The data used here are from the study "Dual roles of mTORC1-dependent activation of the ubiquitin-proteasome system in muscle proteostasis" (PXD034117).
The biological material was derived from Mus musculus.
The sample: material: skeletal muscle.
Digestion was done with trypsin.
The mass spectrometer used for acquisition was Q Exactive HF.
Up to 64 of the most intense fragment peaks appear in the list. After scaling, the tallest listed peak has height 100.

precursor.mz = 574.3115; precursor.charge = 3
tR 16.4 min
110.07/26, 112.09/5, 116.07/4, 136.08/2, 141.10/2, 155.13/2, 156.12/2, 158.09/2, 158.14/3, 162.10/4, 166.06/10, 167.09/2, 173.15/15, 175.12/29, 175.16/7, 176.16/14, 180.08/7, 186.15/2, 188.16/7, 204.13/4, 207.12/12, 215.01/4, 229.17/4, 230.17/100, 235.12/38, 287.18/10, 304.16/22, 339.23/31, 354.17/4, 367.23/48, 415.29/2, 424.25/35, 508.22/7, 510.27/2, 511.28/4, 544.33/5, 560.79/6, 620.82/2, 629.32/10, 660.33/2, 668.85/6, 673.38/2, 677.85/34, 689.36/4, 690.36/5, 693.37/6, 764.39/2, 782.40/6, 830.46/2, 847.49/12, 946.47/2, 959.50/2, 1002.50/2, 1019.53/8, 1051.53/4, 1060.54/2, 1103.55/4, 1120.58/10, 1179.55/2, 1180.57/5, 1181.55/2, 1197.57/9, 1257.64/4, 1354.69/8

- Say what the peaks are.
  y1 = 175.12, y2 = 304.16, y5 = 847.49, y5++ = 424.25, y7 = 1019.53, y7++ = 510.27, y8 = 1120.58, y8++ = 560.79, y9 = 1257.64, y9++ = 629.32, y10 = 1354.69, y10++ = 677.85, b1 = 367.23, y1-NH3 = 158.09, y5-NH3 = 830.46, y8-NH3 = 1103.55, y9-NH3++ = 620.82, y10-H2O++ = 668.85, a1 = 339.23, internal-PH-CO = 207.12, internal-PH = 235.12, internal-GK[TMT6plex] = 415.29, internal-PHTGD = 508.22, internal-GK[TMT6plex]E = 544.33, internal-GK[TMT6plex]EE = 673.38, imm. H = 110.07, imm. R-NH3 = 112.09, tag ion = 230.17

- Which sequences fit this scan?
  [TMT6plex]-HPHTGDGK[TMT6plex]EER
Confidence: very strong, 99%

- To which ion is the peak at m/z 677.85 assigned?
  The m/z 677.85 peak is y10++, meaning the last 10 residues (PHTGDGKEER), charge 2+.

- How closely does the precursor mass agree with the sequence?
  theoretical_mz=574.3092; error=+4.0 ppm.